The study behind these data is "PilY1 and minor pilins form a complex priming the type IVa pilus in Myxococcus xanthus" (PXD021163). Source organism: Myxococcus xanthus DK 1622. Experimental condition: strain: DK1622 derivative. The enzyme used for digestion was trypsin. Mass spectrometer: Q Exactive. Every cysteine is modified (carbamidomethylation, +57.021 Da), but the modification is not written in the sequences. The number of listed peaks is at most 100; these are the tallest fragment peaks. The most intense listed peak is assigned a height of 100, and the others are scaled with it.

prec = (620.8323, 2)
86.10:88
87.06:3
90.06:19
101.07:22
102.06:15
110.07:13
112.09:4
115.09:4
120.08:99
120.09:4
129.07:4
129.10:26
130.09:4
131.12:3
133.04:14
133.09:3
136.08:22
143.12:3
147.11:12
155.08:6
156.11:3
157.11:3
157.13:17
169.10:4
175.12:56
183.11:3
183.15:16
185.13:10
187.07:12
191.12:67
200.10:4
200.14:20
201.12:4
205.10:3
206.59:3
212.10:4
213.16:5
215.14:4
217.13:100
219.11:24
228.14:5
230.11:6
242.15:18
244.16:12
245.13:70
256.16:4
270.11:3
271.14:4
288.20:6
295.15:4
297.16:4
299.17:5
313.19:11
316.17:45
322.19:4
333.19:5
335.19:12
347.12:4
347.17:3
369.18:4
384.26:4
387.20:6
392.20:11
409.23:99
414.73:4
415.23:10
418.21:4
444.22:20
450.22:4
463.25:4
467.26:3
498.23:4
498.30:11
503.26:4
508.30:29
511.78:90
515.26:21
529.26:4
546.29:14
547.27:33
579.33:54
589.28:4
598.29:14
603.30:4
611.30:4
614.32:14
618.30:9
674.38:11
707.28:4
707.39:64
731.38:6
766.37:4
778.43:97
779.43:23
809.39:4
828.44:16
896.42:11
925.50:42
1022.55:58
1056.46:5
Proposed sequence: AFPFAQAVPHR
Posterior probability: 0.99
Also possible: none
Molecular formula: C59H85N17O13; Precursor error: -1.0 ppm; Explained intensity: 62%; Cleavages seen: 8 of 10
Marked peaks:
101.07 → Q immonium
110.07 → H immonium
112.09 → R-NH3 immonium
120.08 → F immonium
157.11 → y1-H2O
175.12 → y1
191.12 → a2
200.10 → int. AQ
217.13 → int. FP-CO
219.11 → b2
245.13 → int. FP
271.14 → int. AQA
295.15 → y2-NH3
299.17 → int. QAV
316.17 → b3
392.20 → y3-NH3
409.23 → y3
418.21 → int. FAQA
444.22 → int. PFAQ
508.30 → y4
511.78 → y9++
515.26 → int. PFAQA
579.33 → y5
707.39 → y6
778.43 → y7
925.50 → y8
1022.55 → y9